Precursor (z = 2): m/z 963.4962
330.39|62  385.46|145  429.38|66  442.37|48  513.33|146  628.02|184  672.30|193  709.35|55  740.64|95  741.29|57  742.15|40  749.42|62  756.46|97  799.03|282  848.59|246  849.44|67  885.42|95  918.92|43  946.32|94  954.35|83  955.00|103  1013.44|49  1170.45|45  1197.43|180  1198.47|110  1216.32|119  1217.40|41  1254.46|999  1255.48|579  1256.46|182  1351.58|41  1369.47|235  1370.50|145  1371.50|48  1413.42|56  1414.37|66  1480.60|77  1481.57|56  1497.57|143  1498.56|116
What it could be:
1) MVVVQDGPSQENEKPLR - high, 99%
Theoretical neutral mass: 1924.9677 Da; Share of listed intensity explained: 79%; Precursor neutral mass: 1924.978 Da
Interpreted peaks: 385.46 y3, 429.38 b4, 513.33 y4, 628.02 y11^2+, 672.30 b6, 749.42 y13^2+, 756.46 y6, 799.03 y14^2+, 848.59 y15^2+, 885.42 y7, 954.35 prec-18^2+, 1170.45 b11, 1197.43 y10, 1198.47 y10 iso1, 1254.46 y11, 1255.48 y11 iso1, 1351.58 y12-18, 1369.47 y12, 1370.50 y12 iso1, 1413.42 b13, 1480.60 y13-17, 1481.57 y13-17 iso1, 1497.57 y13, 1498.56 y13 iso1

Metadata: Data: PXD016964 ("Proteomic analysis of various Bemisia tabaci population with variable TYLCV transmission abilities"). The sample comes from Bemisia tabaci. Sample conditions: material: whole adult insects; medium: cotton seedlings. Cleavage enzyme: trypsin. Instrument = LTQ Orbitrap Velos. Expect fragment mass errors of up to 0.5 m/z.